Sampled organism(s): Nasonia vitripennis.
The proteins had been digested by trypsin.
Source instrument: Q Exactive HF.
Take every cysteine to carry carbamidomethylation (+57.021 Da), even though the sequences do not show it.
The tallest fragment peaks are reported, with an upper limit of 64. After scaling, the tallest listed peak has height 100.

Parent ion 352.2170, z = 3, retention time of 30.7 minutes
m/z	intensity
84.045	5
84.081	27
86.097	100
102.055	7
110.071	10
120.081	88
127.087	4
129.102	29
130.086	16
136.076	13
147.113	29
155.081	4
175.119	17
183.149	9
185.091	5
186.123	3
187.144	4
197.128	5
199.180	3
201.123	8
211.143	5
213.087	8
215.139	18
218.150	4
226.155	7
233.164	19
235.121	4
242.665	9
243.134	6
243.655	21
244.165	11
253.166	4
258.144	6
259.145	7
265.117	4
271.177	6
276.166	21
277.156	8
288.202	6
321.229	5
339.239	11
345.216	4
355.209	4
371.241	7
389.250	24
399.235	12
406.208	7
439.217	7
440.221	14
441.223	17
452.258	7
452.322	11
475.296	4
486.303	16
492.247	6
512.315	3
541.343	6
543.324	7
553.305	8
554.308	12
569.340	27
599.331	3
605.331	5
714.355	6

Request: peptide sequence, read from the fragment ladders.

Since the precursor at m/z 352.2170 has charge 3+, its neutral mass is 1053.629 Da.

Take water plus a proton (19.018) as the start and read the y series from the C-terminus:
y1 175.119: +156.101 = R
y2 276.166: +101.047 = T
y3 389.250: +113.084 = L/I
y4 486.303: +97.053 = P
y5 543.324: +57.021 = G
Gap between the last y ion and the whole peptide (MH+): 511.31 = an open gap

b ions in order from the N-terminus, measured from a proton (1.007):
b? 399.235: +398.228 = an open gap
b? 512.315: +113.080 = L/I
b? 569.340: +57.025 = G

From these steps alone: [398.228 Da]LGPLTR. Any L could be I.

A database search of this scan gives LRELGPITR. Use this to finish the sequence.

398.228 = LRE (calculated 398.228)
Peptide mass: 1053.629 Da (calculated).

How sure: confident
Assigned peaks: y1 at 175.119; y2 at 276.166; y3 at 389.250; y4 at 486.303; y4++ at 243.655; y5 at 543.324; b3 at 399.235; b4 at 512.315; b5 at 569.340; y3-H2O++ at 186.123; b2-NH3 at 253.166; b2-NH3++ at 127.087; a3 at 371.241; a5 at 541.343; E-H2O immonium at 84.045; L/I immonium at 86.097; E immonium at 102.055
Another precursor seems to contribute: KPLILM(ox)TPK (3+, m/z 352.89): y1 at 147.113; b2 at 226.155; y2 at 244.165; b3 at 339.239; b4 at 452.322; y4 at 492.247; y5 at 605.331